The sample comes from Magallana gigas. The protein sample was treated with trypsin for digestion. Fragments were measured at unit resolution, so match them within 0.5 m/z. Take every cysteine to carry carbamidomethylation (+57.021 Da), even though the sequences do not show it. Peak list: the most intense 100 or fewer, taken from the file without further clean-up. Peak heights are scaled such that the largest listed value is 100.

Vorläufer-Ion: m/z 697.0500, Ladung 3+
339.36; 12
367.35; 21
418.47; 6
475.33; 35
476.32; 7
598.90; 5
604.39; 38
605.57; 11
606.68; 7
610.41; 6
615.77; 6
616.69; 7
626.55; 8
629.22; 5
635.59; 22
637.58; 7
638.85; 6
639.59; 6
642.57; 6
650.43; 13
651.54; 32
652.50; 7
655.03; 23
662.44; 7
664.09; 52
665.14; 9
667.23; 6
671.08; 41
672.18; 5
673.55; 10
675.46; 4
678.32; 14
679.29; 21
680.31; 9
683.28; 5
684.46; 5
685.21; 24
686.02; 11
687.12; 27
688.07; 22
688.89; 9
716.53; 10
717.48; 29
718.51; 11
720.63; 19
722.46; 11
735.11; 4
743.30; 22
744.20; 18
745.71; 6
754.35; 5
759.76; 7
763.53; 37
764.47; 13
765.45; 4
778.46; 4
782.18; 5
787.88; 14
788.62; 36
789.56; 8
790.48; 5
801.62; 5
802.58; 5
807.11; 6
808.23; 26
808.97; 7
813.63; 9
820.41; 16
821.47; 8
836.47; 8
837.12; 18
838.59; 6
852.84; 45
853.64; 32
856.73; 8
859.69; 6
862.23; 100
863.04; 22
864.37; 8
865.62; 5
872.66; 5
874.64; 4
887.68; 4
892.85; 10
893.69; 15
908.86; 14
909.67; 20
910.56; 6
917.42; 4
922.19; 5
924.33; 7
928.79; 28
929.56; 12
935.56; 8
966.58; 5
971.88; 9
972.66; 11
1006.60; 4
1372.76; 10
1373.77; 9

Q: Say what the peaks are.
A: 418.47: y4; 475.33: y5; 604.39: y6; 717.48: y7; 788.62: y8; 859.69: y9; 635.59: y13++; 664.09: y14++; 720.63: y15++; 813.63: y16++; 862.23: y17++; 367.35: b4; 650.43: b6; 763.53: b7; 820.41: b8; 651.54: b13++; 1372.76: b14; 687.12: b14++; 808.23: b16++; 836.47: b17++; 928.79: b19++; 626.55: y13-H2O++; 655.03: y14-H2O++; 909.67: y18-H2O++; 476.32: y5 isotope; 605.57: y6 isotope; 718.51: y7 isotope; 764.47: b7 isotope; 789.56: y8 isotope; 821.47: b8 isotope; 1373.77: b14 isotope

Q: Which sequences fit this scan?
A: VGPLPWLGPPTDAAIEGLASK
Est. probability: 0.99

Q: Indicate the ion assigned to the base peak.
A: You are looking at y17++ at m/z 862.23, which corresponds to the last 17 residues (PWLGPPTDAAIEGLASK), charge 2+.

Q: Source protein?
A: Ferrochelatase (A0A8W8P4L2), residues 286 to 306; number of other genes with the same peptide: 5.